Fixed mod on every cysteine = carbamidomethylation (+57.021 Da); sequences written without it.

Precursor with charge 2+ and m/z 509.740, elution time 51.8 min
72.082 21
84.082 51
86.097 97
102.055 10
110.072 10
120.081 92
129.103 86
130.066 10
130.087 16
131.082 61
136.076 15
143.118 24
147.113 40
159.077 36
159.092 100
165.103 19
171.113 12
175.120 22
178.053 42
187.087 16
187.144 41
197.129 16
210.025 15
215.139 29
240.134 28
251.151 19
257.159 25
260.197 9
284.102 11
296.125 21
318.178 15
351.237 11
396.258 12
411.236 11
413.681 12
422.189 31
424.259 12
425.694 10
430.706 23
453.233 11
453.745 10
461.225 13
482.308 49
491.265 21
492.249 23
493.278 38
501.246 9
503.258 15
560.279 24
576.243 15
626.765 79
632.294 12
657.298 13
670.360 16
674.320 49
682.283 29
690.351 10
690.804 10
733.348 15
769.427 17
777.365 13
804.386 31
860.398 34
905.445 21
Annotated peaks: y1 +K 147.113, y3 +GN 318.178, y5 +NQ 560.279, y6 +N 674.320, y7 +W 860.398, y7++ 430.706, b2 +SA 159.077, y1-H2O 129.103, y1-NH3 130.087, y6-NH3 657.298, y7-NH3++ 422.189, a2 131.082, Imm-K-NH3 84.082, Imm-W 159.092
Best candidate: SAWNNQGNK
Est. probability: 0.99
Could also be: none in contention
Modified residues: none
Formula: C42H63N15O15
Theoretical neutral mass: 1017.4628 Da
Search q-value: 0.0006
From protein: Transcription elongation factor SPT5 (SPT5, P27692)
Location: 1043-1051
Neutral mass: 1017.465 Da

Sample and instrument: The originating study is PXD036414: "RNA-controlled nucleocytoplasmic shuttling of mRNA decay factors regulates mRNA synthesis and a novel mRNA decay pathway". Source species: Saccharomyces cerevisiae. Proteins were proteolysed with trypsin. Measured on Q Exactive (HCD).